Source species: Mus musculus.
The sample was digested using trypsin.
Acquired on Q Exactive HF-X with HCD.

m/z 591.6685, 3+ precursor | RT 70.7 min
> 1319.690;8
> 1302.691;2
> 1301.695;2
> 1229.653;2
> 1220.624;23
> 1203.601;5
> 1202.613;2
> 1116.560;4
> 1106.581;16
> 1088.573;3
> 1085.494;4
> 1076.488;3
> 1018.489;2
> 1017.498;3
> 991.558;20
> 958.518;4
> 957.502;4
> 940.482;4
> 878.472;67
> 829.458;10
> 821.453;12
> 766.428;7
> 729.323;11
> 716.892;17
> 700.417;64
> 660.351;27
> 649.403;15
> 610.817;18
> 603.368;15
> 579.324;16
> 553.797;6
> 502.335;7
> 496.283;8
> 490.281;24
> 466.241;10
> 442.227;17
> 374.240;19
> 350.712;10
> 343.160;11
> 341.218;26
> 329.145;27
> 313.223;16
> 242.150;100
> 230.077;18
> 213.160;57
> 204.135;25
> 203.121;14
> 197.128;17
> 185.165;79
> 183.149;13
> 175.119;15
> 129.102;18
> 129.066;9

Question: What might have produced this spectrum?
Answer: GALVIVNDLGGDFKGIGK, probability 0.99

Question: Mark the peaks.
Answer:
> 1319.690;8 y13
> 1302.691;2 y13-H2O 13C
> 1301.695;2 y13-H2O
> 1229.653;2 ?
> 1220.624;23 y12
> 1203.601;5 y12-NH3
> 1202.613;2 y12-H2O
> 1116.560;4 ?
> 1106.581;16 y11
> 1088.573;3 y11-H2O
> 1085.494;4 ?
> 1076.488;3 ?
> 1018.489;2 ?
> 1017.498;3 ?
> 991.558;20 y10
> 958.518;4 ?
> 957.502;4 ?
> 940.482;4 ?
> 878.472;67 y9
> 829.458;10 ?
> 821.453;12 y8
> 766.428;7 y15++
> 729.323;11 ?
> 716.892;17 y14++
> 700.417;64 ?
> 660.351;27 y13++
> 649.403;15 y6
> 610.817;18 y12++
> 603.368;15 ?
> 579.324;16 ?
> 553.797;6 y11++
> 502.335;7 y5
> 496.283;8 y10++
> 490.281;24 ?
> 466.241;10 ?
> 442.227;17 int(IVND)
> 374.240;19 y4
> 350.712;10 ?
> 343.160;11 int(NDL)
> 341.218;26 b4
> 329.145;27 int(VND)
> 313.223;16 a4
> 242.150;100 b3
> 230.077;18 int(ND)
> 213.160;57 int(LV)
> 204.135;25 y2
> 203.121;14 ?
> 197.128;17 ?
> 185.165;79 int(LV-CO)
> 183.149;13 ?
> 175.119;15 ?
> 129.102;18 y1-H2O
> 129.066;9 b2